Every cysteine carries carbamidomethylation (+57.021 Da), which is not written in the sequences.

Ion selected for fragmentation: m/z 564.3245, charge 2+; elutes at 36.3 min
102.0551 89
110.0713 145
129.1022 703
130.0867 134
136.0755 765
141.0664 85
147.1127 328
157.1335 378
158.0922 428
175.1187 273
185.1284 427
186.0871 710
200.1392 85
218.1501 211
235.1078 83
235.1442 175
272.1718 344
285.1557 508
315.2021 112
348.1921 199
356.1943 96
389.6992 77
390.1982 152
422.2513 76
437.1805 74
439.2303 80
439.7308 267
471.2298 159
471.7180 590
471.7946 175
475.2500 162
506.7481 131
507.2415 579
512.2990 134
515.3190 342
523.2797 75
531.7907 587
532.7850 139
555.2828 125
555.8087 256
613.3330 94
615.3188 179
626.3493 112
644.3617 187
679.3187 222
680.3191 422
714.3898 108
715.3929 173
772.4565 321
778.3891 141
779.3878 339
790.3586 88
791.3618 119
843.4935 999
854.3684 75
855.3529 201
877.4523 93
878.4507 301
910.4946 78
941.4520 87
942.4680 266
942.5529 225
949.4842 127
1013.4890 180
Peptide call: NAVAKEPSLAK [very strong]
Mass error: -0.2 ppm
Cleavages seen: 7 of 10
Explained peaks:
- 102.0551: immonium E
- 129.1022: y1-H2O
- 130.0867: y1-NH3
- 147.1127: y1
- 158.0922: a2
- 186.0871: b2
- 200.1392: y2-H2O
- 218.1501: y2
- 285.1557: b3
- 356.1943: b4
- 422.2513: y8²⁺
- 515.3190: y5
- 555.8087: prec-NH3²⁺
- 613.3330: b6
- 626.3493: y6-H2O
- 644.3617: y6
- 772.4565: y7
- 843.4935: y8
- 910.4946: b9
Looks chimeric with: IAYVNKM[+15.9949]DR, 2+, precursor 563.29. Ions: y1 175.1187, b2 185.1284, b3 348.1921, y3 437.1805, y5 679.3187, y6 778.3891, y7 941.4520

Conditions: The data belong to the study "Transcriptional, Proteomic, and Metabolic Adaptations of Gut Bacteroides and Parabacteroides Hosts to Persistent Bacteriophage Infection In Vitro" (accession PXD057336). The protease used was trypsin. Recorded with HCD fragmentation (instrument: Orbitrap Exploris 480).